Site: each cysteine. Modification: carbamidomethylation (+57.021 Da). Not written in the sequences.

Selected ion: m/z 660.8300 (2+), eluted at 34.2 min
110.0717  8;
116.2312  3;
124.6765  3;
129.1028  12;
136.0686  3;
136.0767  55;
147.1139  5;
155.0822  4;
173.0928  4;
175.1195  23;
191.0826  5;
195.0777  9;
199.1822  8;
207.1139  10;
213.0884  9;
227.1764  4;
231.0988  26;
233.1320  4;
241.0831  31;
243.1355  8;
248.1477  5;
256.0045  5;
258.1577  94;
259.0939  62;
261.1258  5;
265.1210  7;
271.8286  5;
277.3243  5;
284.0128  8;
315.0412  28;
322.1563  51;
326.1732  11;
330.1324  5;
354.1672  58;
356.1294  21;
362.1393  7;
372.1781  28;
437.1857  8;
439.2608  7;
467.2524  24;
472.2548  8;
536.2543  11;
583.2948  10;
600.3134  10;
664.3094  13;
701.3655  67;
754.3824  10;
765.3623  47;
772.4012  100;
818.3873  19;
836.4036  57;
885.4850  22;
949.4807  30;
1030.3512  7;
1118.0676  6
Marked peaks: 175.12 y1 +R, 322.16 y2 +M(ox), 437.19 y3 +D, 536.25 y4 +V, 664.31 y5 +Q, 765.36 y6 +T, 836.40 y7 +A, 949.48 y8 +L, 259.09 b2 +EE, 372.18 b3 +L, 258.16 y2-64, 472.25 y4-64, 600.31 y5-64, 701.37 y6-64, 772.40 y7-64, 818.39 y7-18, 885.49 y8-64, 241.08 b2-18, 354.17 b3-18, 467.25 b4-18, 231.10 a2, 155.08 internal AT-18, 173.09 internal AT, 199.18 internal LL-28, 227.18 internal LL, 243.14 internal EL, 362.14 internal VDM(ox)
Best hit: EELLATQVDM(ox)R (confidence 99%)
Modifications: oxidation on M10; Calculated monoisotopic mass: 1319.6391 Da; Protein: Coiled-coil domain-containing protein 50 (CCDC50, Q8IVM0); Observed mass: 1319.645 Da; Order not shown by the fragments: none

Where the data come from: The biological source of the sample is Homo sapiens. Fragmentation method: HCD.